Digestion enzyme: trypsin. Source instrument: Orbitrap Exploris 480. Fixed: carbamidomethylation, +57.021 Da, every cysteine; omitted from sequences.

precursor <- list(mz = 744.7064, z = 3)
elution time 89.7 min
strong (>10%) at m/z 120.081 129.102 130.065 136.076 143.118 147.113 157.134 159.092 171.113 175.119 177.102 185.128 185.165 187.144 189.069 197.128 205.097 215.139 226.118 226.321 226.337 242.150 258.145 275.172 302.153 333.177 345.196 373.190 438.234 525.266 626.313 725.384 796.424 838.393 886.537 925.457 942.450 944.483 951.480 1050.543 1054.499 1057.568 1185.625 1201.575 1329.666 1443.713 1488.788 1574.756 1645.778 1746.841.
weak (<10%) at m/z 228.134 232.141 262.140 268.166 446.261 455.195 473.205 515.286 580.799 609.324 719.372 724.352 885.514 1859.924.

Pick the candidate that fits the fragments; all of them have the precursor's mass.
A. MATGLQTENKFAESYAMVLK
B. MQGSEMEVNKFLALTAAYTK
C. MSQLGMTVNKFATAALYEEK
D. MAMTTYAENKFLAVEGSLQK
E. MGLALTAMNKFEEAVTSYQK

Pick E, MGLALTAMNKFEEAVTSYQK.

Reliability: 99%
Identified fragments:
147.113	y1
275.172	y2
438.234	y3
525.266	y4
626.313	y5
725.384	y6
796.424	y7
925.457	y8
1054.499	y9
1201.575	y10
1329.666	y11
1443.713	y12
1574.756	y13
1645.778	y14
1746.841	y15
1859.924	y16
189.069	b2
302.153	b3
373.190	b4
129.102	y1-18
258.145	y2-17
580.799	b11-18(2+)
345.196	a4
242.150	int GLA
120.081	Imm-F
136.076	Imm-Y